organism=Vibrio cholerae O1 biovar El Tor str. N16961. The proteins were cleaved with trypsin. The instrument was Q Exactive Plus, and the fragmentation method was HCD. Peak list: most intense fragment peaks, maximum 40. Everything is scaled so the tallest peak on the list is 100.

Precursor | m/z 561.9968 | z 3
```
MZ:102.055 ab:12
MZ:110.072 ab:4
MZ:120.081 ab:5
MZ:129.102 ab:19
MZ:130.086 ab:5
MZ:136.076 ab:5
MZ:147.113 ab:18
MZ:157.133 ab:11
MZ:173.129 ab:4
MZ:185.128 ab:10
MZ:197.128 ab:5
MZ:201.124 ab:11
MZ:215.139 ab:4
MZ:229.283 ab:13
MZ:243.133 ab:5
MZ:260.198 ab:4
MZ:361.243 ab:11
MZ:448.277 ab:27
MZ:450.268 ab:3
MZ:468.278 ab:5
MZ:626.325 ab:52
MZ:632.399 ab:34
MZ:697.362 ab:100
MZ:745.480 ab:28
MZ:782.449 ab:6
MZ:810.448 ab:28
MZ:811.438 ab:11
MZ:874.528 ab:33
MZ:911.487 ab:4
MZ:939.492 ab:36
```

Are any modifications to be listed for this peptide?
The answer is no.

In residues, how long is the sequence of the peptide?
16 residues in total.

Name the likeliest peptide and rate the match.
RPVSADAIELAISTIK
Posterior probability: 90%

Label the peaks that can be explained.
697.362 -> b7, 626.325 -> b6, 939.492 -> b9, 632.399 -> y6, 874.528 -> y8, 745.480 -> y7, 810.448 -> b8, 448.277 -> y4, 129.102 -> y1-H2O, 147.113 -> y1, 102.055 -> immonium E, 361.243 -> y3, 201.124 -> internal IS, 157.133 -> internal AI-CO, 185.128 -> internal AI, 782.449 -> a8, 130.086 -> y1-NH3, 197.128 -> internal PV, 243.133 -> internal IE, 260.198 -> y2, 173.129 -> internal IS-CO, 215.139 -> internal TI

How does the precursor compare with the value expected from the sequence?
Against the calculated m/z of 561.9928, the error is +7.0 ppm.

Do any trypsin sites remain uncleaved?
Count: 0.